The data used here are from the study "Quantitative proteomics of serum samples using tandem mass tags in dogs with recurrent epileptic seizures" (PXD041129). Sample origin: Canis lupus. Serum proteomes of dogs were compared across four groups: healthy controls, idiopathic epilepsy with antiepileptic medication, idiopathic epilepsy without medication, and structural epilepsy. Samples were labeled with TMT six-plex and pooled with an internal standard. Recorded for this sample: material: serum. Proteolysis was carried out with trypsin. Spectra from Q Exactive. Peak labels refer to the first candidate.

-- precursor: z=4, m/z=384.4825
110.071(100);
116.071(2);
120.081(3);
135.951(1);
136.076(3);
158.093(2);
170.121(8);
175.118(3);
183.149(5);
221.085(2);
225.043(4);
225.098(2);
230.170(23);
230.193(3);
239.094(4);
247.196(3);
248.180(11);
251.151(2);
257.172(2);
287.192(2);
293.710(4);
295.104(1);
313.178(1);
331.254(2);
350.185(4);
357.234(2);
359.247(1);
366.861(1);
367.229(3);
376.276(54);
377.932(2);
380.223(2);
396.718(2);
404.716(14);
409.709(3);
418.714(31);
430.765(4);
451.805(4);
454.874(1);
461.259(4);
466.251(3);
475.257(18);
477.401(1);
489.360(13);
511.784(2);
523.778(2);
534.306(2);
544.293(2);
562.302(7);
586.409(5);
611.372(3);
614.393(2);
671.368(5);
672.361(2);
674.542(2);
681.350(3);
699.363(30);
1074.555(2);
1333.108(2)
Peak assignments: y1 +K[TMT6plex] (376.276); y2 +L (489.360); y3 +P (586.409); y3++ (293.710); b1 +[TMT6plex]-G (287.192); b4 +STS (562.302); b5 +H (699.363); b5++ (350.185); b6++ +H (418.714); b7++ +L (475.257); b8++ +P (523.778); y1-NH3 (359.247); b4-H2O (544.293); b5-H2O (681.350); b6-H2O++ (409.709); b7-H2O++ (466.251); a4 (534.306); a5 (671.368); p-NH3++++ (380.223); internal-SH (225.098); internal-HL (251.151); immonium H (110.071); intact tag (230.170)
Call: [TMT6plex]-GSTSHHLPLK[TMT6plex]
Confidence: 0.99
Calculated mass: 1533.9033 Da
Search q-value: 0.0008
Taxon: Canis lupus
Observed mass: 1533.901 Da
Order not fixed by the main ion series: S2-S4